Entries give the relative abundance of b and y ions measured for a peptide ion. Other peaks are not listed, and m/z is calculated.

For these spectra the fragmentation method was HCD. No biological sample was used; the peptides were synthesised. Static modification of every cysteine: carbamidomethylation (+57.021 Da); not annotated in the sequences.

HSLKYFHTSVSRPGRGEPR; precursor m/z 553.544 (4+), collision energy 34
175.119  66 (y1+)
225.098  40 (b2+)
272.172  100 (y2+)
338.182  19 (b3+)
384.709  6 (y7++)
457.238  7 (b7++)
458.236  7 (y4+)
466.277  3 (b4+)
479.255  17 (y13+++)
506.276  5 (y9++)
507.761  6 (b8++)
528.278  20 (y14+++)
533.279  10 (b14+++)
555.810  8 (y10++)
582.633  19 (y15+++)
599.326  26 (y11++)
625.331  33 (y16+++)
629.341  20 (b5+)
647.334  22 (b17+++)
649.850  37 (y12++)
663.026  28 (y17+++)
692.036  40 (y18+++)
718.379  20 (y13++)
776.409  7 (b6+)
791.914  13 (y14++)
873.445  17 (y15++)

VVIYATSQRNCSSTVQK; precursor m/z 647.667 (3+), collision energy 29
147.113  6 (y1+)
199.144  34 (b2+)
275.171  6 (y2+)
312.228  8 (b3+)
374.240  3 (y3+)
475.287  2 (y4+)
475.292  2 (b4+)
540.267  2 (y9++)
604.296  3 (y10++)
647.812  44 (y11++)
649.352  1 (y6+)
698.336  24 (y12++)
733.854  51 (y13++)
733.856  51 (b13++)
809.382  1 (y7+)
815.386  85 (y14++)
871.928  100 (y15++)
921.462  9 (y16++)
923.425  1 (y8+)

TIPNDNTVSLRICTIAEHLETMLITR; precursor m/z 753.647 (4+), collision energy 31
215.139  30 (b2+)
276.167  5 (y2+)
389.251  3 (y3+)
502.335  4 (y4+)
557.308  16 (y9++)
621.829  3 (y10++)
633.375  6 (y5+)
657.348  5 (y11++)
679.346  4 (b18+++)
719.722  10 (y18+++)
734.423  14 (y6+)
752.745  9 (y19+++)
786.427  6 (y20+++)
824.442  10 (y21+++)
844.429  4 (y14++)
862.784  17 (y22+++)
863.466  51 (y7+)
900.798  21 (y23+++)
933.149  100 (y24+++)
976.550  16 (y8+)
1113.609  7 (y9+)
1293.673  5 (y22++)

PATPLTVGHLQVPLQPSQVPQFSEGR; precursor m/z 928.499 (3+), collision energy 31
169.097  31 (b2+)
175.119  7 (y1+)
181.095  2 (y3++)
232.140  8 (y2+)
270.145  33 (b3+)
361.183  2 (y3+)
410.701  11 (y7++)
437.743  2 (b9++)
448.215  5 (y4+)
460.235  2 (y8++)
480.282  4 (b5+)
494.285  3 (b10++)
558.314  15 (b11++)
581.329  3 (b6+)
595.283  6 (y5+)
607.848  13 (b12++)
616.307  15 (y11++)
656.375  4 (b13++)
712.917  3 (b14++)
723.342  3 (y6+)
785.405  10 (y14++)
820.395  100 (y7+)
834.939  2 (y15++)
874.478  7 (b9+)
919.463  17 (y8+)
987.562  6 (b10+)
1047.522  10 (y9+)
1115.621  17 (b11+)
1134.554  10 (y10+)
1214.689  37 (b12+)
1231.607  93 (y11+)
1257.677  6 (y23++)
1308.201  2 (y24++)
1359.665  6 (y12+)
1424.826  5 (b14+)
1552.885  12 (b15+)
1569.802  15 (y14+)

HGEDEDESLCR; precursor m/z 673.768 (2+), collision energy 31
175.119  13 (y1+)
195.088  50 (b2+)
324.130  14 (b3+)
335.150  6 (y2+)
439.157  16 (b4+)
448.234  5 (y3+)
535.266  18 (y4+)
568.200  6 (b5+)
664.308  36 (y5+)
683.227  19 (b6+)
779.335  16 (y6+)
812.269  8 (b7+)
899.301  5 (b8+)
908.378  20 (y7+)
1023.405  21 (y8+)
1152.447  32 (y9+)
1172.416  4 (b10+)
1209.469  100 (y10+)

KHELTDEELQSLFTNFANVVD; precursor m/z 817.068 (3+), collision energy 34
134.045  12 (y1+)
233.113  100 (y2+)
266.161  12 (b2+)
332.182  4 (y3+)
362.685  4 (b6++)
395.204  7 (b3+)
427.206  4 (b7++)
446.225  3 (y4+)
491.727  25 (b8++)
508.288  10 (b4+)
548.269  26 (b9++)
609.336  6 (b5+)
612.299  27 (b10++)
655.815  33 (b11++)
664.330  2 (y6+)
712.357  25 (b12++)
724.362  17 (b6+)
778.373  3 (y7+)
785.891  29 (b13++)
836.415  22 (b14++)
853.405  12 (b7+)
893.436  42 (b15++)
966.971  39 (b16++)
982.448  39 (b8+)
1002.489  21 (b17++)
1059.510  22 (b18++)
1095.532  25 (b9+)
1109.045  12 (b19++)
1223.590  12 (b10+)
1310.622  5 (b11+)
1423.706  5 (b12+)

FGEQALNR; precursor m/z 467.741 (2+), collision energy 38
175.119  88 (y1+)
205.097  52 (b2+)
289.162  29 (y2+)
334.140  8 (b3+)
402.246  41 (y3+)
473.283  76 (y4+)
601.342  59 (y5+)
730.384  33 (y6+)
787.406  100 (y7+)

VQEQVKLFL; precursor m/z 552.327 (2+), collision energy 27
132.102  22 (y1+)
228.134  98 (b2+)
279.170  36 (y2+)
356.703  2 (b6++)
357.177  29 (b3+)
374.242  1 (y6++)
392.254  3 (y3+)
413.245  8 (b7++)
438.763  1 (y7++)
485.235  9 (b4+)
486.779  6 (b8++)
502.792  18 (y8++)
520.349  36 (y4+)
584.304  16 (b5+)
619.418  23 (y5+)
712.399  8 (b6+)
747.476  21 (y6+)
825.483  42 (b7+)
876.519  100 (y7+)
972.551  16 (b8+)
1004.578  7 (y8+)

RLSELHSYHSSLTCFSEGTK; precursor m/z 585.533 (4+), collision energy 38
147.113  62 (y1+)
248.160  23 (y2+)
305.182  49 (y3+)
368.709  30 (b6++)
375.193  17 (b9+++)
404.204  13 (b10+++)
412.225  36 (b7++)
433.214  23 (b11+++)
434.225  34 (y4+)
465.205  9 (y8++)
486.267  56 (b4+)
521.257  100 (y5+)
562.286  51 (b9++)
599.351  46 (b5+)
605.802  37 (b10++)
649.318  27 (b11++)
668.325  87 (y6+)
736.410  25 (b6+)
756.384  15 (b13++)
823.442  19 (b7+)
828.356  62 (y7+)
836.399  11 (b14++)
929.403  39 (y8+)
986.505  40 (b8+)

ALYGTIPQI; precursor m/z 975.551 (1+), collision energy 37
185.128  44 (b2+)
260.160  32 (y2+)
348.192  9 (b3+)
357.213  100 (y3+)
405.213  11 (b4+)
506.261  6 (b5+)

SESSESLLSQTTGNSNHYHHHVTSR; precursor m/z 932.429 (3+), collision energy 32
217.082  20 (b2+)
304.114  15 (b3+)
736.385  12 (y6+)
823.880  13 (y14++)
874.404  37 (y15++)
938.433  20 (y16++)
981.949  100 (y17++)
1036.507  9 (y8+)
1038.491  53 (y18++)
1095.033  18 (y19++)
1138.549  31 (y20++)
1203.071  11 (y21++)
1246.587  13 (y22++)

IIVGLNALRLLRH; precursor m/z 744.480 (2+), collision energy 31
156.077  100 (y1+)
227.175  23 (b2+)
326.244  5 (b3+)
383.265  8 (b4+)
538.346  8 (y4+)
631.396  6 (y11++)
666.946  87 (b12++)
950.615  9 (b9+)
1176.783  9 (b11+)